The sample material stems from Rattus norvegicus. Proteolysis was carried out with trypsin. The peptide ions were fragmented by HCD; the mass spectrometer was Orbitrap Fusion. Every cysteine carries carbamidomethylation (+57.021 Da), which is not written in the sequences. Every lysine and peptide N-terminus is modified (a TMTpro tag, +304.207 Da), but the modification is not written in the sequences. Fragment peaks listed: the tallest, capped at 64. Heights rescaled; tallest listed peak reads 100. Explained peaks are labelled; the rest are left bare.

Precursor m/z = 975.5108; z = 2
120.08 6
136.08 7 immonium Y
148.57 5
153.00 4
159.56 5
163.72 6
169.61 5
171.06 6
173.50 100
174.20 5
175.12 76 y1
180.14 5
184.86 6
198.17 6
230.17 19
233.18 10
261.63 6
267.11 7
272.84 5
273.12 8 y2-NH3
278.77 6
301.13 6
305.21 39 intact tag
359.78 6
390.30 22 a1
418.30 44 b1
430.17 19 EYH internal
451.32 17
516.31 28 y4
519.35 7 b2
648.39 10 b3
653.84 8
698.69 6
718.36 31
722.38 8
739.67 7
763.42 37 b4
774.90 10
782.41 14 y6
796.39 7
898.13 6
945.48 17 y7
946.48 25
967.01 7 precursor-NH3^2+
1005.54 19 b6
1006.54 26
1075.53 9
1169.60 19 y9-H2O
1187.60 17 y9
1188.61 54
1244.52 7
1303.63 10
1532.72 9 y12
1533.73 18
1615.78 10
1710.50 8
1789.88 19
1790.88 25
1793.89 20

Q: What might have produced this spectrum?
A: LTEDLEYHELLDR, confident, 99%

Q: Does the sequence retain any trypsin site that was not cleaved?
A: There are none.

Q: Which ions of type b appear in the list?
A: b1, b2, b3, b4 and b6.

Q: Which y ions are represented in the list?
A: y1, y4, y6, y7, y9 and y12.

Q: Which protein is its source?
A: Oxysterol-binding protein (Osbp, D4A9D8), residues 448 to 460.